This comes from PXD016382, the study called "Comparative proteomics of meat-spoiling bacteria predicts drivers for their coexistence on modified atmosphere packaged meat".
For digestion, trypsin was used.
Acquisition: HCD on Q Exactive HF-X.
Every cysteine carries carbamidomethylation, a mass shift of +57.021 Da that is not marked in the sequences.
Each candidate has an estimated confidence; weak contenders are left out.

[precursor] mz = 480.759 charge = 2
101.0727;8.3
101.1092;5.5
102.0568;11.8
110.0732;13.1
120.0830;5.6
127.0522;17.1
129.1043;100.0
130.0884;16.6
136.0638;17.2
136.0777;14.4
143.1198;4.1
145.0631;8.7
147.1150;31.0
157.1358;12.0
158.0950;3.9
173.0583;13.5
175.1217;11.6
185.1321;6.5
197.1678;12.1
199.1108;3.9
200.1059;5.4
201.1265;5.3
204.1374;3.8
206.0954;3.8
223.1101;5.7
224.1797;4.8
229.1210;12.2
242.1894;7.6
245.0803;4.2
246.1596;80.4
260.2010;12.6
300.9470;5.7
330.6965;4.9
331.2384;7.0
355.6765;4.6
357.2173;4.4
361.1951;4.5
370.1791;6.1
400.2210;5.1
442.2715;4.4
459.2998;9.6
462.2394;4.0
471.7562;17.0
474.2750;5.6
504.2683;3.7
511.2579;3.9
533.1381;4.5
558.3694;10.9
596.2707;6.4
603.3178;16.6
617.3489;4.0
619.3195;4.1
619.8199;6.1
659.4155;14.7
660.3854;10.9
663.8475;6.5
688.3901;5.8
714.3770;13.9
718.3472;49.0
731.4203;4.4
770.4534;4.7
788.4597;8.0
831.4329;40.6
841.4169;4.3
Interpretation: GDETVQAIK
Posterior probability: 99%
Modifications: none; Molecular formula: C40H69N11O16; Calculated mass: 959.4924 Da; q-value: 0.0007; Protein match: Gamma-glutamyl phosphate reductase (proA, A0A2X0QBY5); Position in protein: 288-296; Protein's organism: Brochothrix thermosphacta; Precursor neutral mass: 959.503 Da
Labelled peaks:
101.0727;8.3 (imm Q)
101.1092;5.5 (imm K)
102.0568;11.8 (imm E)
110.0732;13.1 (?)
120.0830;5.6 (?)
127.0522;17.1 (?)
129.1043;100.0 (y1-H2O)
130.0884;16.6 (y1-NH3)
136.0638;17.2 (?)
136.0777;14.4 (?)
143.1198;4.1 (?)
145.0631;8.7 (a2)
147.1150;31.0 (y1)
157.1358;12.0 (?)
158.0950;3.9 (?)
173.0583;13.5 (b2)
175.1217;11.6 (?)
185.1321;6.5 (?)
197.1678;12.1 (?)
199.1108;3.9 (?)
200.1059;5.4 (?)
201.1265;5.3 (?)
204.1374;3.8 (?)
206.0954;3.8 (?)
223.1101;5.7 (?)
224.1797;4.8 (?)
229.1210;12.2 (?)
242.1894;7.6 (y2-H2O)
245.0803;4.2 (?)
246.1596;80.4 (?)
260.2010;12.6 (y2)
300.9470;5.7 (?)
330.6965;4.9 (?)
331.2384;7.0 (y3)
355.6765;4.6 (?)
357.2173;4.4 (?)
361.1951;4.5 (?)
370.1791;6.1 (?)
400.2210;5.1 (?)
442.2715;4.4 (y4-NH3)
459.2998;9.6 (y4)
462.2394;4.0 (?)
471.7562;17.0 (p-H2O^2)
474.2750;5.6 (?)
504.2683;3.7 (?)
511.2579;3.9 (?)
533.1381;4.5 (?)
558.3694;10.9 (y5)
596.2707;6.4 (?)
603.3178;16.6 (?)
617.3489;4.0 (?)
619.3195;4.1 (?)
619.8199;6.1 (?)
659.4155;14.7 (y6)
660.3854;10.9 (?)
663.8475;6.5 (?)
688.3901;5.8 (?)
714.3770;13.9 (?)
718.3472;49.0 (?)
731.4203;4.4 (?)
770.4534;4.7 (y7-H2O)
788.4597;8.0 (y7)
831.4329;40.6 (?)
841.4169;4.3 (?)